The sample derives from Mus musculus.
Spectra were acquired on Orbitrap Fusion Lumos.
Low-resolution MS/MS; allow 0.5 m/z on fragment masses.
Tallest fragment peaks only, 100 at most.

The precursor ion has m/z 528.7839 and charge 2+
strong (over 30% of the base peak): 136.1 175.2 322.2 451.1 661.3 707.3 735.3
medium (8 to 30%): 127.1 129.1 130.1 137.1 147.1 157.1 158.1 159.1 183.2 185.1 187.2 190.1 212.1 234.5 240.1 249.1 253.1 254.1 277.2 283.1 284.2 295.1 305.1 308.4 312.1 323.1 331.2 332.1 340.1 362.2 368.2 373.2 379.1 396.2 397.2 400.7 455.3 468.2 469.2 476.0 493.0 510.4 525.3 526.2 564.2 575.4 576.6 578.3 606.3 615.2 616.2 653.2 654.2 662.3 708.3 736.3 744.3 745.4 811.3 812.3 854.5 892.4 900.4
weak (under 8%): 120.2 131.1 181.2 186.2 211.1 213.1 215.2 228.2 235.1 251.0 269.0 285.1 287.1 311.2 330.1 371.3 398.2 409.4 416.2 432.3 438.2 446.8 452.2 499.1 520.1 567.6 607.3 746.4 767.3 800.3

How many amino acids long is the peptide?
A total of 8 residues.

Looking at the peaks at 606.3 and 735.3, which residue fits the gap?
Gap of 129.0 observed, consistent with residue mass 129.0 for glutamate (E).

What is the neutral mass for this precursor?
The expression (m/z − 1.00728) × 2 evaluates to 1055.553 Da.

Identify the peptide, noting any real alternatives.
  [-17.0265]-QQRPLEFR	firm

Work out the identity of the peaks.
120.2 → imm. F
175.2 → y_1
212.1 → a_2
240.1 → b_2
322.2 → y_2
331.2 → y_5++
368.2 → a_3
379.1 → b_3-NH3
396.2 → b_3
409.4 → y_6++
451.1 → y_3
452.2 → y_3 M+1
564.2 → y_4
606.3 → b_5
607.3 → b_5 M+1
661.3 → y_5
662.3 → y_5 M+1
735.3 → b_6
736.3 → b_6 M+1